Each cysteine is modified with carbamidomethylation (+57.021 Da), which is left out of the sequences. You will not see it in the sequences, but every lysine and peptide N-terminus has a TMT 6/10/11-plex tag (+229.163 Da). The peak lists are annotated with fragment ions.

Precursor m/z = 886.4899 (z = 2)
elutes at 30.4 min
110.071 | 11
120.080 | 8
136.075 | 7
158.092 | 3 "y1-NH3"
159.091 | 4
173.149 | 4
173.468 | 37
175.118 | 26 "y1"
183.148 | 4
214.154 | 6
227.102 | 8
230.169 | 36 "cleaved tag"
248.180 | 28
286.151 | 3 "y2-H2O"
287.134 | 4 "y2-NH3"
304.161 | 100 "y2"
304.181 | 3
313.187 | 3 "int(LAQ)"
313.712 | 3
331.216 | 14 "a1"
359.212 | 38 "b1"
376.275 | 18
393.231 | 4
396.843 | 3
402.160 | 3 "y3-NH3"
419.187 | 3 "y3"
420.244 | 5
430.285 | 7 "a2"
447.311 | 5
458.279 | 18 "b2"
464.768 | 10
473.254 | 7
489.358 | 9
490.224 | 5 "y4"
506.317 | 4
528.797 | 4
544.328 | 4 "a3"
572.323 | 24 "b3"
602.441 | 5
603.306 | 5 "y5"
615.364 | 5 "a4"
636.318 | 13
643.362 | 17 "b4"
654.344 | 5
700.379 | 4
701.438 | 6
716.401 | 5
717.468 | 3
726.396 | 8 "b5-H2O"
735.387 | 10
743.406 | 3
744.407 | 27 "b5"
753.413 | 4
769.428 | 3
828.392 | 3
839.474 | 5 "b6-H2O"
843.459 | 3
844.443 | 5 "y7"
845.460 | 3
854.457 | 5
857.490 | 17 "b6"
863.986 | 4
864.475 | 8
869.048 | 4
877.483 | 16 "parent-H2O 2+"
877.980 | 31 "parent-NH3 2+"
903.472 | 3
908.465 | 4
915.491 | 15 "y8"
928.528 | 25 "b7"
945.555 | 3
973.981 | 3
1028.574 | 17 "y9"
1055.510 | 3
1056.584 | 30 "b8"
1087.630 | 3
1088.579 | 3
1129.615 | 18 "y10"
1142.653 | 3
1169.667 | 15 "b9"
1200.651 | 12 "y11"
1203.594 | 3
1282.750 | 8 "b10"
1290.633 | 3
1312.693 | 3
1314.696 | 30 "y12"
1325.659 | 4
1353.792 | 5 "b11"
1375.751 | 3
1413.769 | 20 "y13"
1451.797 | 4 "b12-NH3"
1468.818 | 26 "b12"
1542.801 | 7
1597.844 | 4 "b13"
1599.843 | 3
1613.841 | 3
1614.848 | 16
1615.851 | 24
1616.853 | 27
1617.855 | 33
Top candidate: EVNATLAQILADER (confidence 0.99)
PTMs: only the fixed ones | Calculated monoisotopic mass: 1770.9679 Da | Error: -1.5 ppm | Share of listed intensity explained: 60% | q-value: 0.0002 | Protein match: NADPH--cytochrome P450 reductase (cprA, G0S5R5) | Taxon: Chaetomium thermophilum | Observed mass: 1770.965 Da

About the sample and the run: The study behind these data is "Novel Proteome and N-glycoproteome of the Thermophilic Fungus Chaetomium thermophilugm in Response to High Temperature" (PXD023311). Taxon: Thermochaetoides thermophila. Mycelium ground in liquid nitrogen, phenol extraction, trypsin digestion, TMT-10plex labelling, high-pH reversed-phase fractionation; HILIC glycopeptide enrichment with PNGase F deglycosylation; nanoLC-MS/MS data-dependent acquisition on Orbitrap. Experimental condition: strain: CGMCC 3.17990; material: mycelium; medium: CCM medium; time: 3 days growth; temperature: 30, 50 and 55 °C mixed in one TMT set; fraction: 15. Cleavage enzyme: trypsin. Which instrument and fragmentation? Q Exactive Plus and HCD.